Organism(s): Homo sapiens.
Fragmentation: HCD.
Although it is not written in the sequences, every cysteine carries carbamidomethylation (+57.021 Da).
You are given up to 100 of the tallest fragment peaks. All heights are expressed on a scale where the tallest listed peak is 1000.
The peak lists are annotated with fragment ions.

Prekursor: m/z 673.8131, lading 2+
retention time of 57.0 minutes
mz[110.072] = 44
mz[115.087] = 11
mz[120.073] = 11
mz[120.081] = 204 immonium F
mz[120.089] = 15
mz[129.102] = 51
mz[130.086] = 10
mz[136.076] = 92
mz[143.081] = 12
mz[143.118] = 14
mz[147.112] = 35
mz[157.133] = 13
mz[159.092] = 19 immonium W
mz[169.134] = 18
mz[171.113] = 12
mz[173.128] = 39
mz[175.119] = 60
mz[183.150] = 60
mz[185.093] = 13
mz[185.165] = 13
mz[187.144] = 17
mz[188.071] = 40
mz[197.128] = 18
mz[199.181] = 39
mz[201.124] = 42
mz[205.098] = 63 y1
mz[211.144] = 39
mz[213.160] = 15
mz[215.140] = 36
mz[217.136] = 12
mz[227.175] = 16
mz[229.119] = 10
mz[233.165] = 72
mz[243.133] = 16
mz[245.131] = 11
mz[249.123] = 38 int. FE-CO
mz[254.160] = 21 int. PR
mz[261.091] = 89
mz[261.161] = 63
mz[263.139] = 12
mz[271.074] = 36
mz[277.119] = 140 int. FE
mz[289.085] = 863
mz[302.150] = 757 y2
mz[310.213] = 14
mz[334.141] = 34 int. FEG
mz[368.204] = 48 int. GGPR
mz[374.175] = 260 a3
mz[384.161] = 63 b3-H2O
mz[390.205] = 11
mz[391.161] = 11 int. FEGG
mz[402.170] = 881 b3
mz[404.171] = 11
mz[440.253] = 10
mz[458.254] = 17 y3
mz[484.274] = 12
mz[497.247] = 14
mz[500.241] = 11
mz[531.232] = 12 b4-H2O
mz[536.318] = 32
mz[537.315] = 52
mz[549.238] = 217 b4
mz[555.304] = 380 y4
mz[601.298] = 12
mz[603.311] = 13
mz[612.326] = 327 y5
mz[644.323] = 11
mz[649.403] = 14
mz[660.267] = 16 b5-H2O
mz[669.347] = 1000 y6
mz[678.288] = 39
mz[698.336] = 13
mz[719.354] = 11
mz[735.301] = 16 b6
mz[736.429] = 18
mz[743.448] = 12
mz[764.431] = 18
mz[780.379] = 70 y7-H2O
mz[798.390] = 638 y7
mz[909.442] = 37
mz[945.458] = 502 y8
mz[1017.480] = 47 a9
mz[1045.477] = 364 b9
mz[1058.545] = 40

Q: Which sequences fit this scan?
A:
1. (ac)-EMVFEGGPRPW (prob. 99%)

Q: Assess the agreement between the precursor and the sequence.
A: Computed m/z 673.8135, giving -0.6 ppm error.

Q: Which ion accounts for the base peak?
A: The peak at m/z 669.347 comes from y6, that is, the last 6 residues (GGPRPW), charge 1+.

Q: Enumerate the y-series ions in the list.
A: y1, y2, y3, y4, y5, y6, y7 and y8.

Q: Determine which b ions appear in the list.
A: b3, b4, b6 and b9.